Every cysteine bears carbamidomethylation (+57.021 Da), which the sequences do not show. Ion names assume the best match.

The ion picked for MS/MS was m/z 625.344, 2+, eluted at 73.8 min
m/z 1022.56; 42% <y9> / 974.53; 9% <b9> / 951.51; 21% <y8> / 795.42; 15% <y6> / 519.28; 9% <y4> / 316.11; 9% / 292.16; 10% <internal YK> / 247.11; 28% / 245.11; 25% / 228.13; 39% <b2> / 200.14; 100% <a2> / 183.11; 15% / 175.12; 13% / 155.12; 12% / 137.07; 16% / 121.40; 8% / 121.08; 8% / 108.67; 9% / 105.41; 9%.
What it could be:
1) NIAGVIYKDEK	0.99
PTMs: none
Share of listed intensity explained: 62%
Backbone bonds with an ion: 5 of 10
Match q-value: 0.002
From protein: Uncharacterized protein (LOC112291947, A0A2K1JH32)
Species: Physcomitrium patens
Order not fixed by the main ion series: N1-I2, G4-V5, I6-Y7, K8-D9, E10-K11

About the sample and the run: Species sampled: Physcomitrium patens. Recorded for this sample: material: protonema; treatment: high light; time: 1 h; mixed genotypes: wild type background (plastid roGFP2 sensor line) and gr1 knockout. Digestion protease: trypsin. Instrument: Q Exactive, HCD.